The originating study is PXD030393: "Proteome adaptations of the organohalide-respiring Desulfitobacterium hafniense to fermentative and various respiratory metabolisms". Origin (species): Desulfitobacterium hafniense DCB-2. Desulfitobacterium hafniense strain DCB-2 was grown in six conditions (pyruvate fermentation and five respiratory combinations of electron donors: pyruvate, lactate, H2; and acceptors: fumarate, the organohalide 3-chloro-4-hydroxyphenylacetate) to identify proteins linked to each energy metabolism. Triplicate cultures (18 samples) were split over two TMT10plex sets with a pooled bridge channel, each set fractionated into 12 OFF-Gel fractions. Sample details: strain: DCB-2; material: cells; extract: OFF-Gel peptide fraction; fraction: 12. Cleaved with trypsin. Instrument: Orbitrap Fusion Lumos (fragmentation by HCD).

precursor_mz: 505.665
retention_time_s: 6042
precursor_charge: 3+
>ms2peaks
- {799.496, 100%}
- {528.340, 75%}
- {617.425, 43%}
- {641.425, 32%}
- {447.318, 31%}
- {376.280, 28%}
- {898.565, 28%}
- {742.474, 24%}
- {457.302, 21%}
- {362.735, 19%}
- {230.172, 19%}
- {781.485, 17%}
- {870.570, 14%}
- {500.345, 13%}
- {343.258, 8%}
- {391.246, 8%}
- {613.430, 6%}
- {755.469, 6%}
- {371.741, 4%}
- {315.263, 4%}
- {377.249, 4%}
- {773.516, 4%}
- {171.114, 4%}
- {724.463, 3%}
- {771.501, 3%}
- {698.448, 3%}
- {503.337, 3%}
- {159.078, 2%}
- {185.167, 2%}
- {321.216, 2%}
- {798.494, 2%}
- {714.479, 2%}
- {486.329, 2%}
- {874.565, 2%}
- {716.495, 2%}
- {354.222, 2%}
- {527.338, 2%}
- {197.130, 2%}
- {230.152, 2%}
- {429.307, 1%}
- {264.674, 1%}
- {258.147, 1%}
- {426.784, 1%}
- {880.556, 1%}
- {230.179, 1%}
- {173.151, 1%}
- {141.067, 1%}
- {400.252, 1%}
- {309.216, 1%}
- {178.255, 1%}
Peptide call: (tmt)-INALTGVIGAK(tmt) (confidence 0.99)
Modifications: a TMT 6/10/11-plex tag on the N-terminus and a TMT 6/10/11-plex tag on K11 | Matched intensity: 88% | Bonds covered: 9 of 10 | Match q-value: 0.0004 | Source protein: Peptidase M42 family protein (Dhaf_2767, B8FX72) | Location: 97-107 | Measured neutral mass: 1513.973 Da
What each peak is: 141.067 = int TG-H2O, 159.078 = int TG, 171.114 = int IG, 230.172 = intact tag, 258.147 = int TGV, 309.216 = y4++, 315.263 = a1+, 343.258 = b1+, 376.280 = y1+, 429.307 = a2+, 447.318 = y2+, 457.302 = b2+, 486.329 = y3-H2O+, 500.345 = a3+, 528.340 = b3+, 613.430 = a4+, 617.425 = y4+, 641.425 = b4+, 714.479 = a5+, 716.495 = y5+, 724.463 = b5-H2O+, 742.474 = b5+, 771.501 = a6+, 773.516 = y6+, 781.485 = b6-H2O+, 799.496 = b6+, 870.570 = a7+, 874.565 = y7+, 880.556 = b7-H2O+, 898.565 = b7+